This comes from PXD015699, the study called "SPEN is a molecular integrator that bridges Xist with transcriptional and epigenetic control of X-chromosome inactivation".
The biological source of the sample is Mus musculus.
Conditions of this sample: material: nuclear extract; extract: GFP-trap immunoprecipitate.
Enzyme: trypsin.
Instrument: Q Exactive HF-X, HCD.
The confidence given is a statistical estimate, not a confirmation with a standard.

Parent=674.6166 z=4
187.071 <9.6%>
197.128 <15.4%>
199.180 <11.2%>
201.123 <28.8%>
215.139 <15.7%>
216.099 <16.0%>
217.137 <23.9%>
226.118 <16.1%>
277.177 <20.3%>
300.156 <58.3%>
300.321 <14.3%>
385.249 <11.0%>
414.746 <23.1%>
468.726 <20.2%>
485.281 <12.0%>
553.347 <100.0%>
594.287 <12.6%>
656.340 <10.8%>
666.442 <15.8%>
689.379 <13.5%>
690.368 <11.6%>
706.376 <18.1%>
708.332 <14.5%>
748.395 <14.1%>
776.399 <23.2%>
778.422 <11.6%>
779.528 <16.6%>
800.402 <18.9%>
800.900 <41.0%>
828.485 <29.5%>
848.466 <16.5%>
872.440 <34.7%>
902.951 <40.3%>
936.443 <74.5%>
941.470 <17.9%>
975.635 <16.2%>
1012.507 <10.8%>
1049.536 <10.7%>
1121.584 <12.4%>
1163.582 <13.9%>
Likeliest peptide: DAPTSHVPQGPLSSSATSPVLLPALPR (0.90)
Molecular formula: C119H195N33O38 | Calculated monoisotopic mass: 2694.4341 Da | Share of listed intensity explained: 18% | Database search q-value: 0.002 | Neutral mass: 2694.437 Da
Marked peaks:
187.071	b2
277.177	y5++
553.347	y5
708.332	b7
975.635	y9